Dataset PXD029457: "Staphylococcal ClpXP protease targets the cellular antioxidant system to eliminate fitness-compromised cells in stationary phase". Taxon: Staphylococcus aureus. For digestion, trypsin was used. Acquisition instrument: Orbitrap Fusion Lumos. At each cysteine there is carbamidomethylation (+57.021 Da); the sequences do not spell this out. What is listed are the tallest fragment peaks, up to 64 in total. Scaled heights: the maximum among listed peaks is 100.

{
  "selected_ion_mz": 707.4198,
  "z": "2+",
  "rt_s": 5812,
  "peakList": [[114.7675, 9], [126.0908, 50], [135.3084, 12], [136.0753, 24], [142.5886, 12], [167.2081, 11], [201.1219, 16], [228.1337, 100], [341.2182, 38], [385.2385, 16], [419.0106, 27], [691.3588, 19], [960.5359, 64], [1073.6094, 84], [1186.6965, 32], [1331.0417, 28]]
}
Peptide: QVIKIVQDELTK [25%]
Observed mass: 1412.825 Da
Ions assigned:
228.1337 → b2
341.2182 → b3
1073.6094 → y9
1186.6965 → y10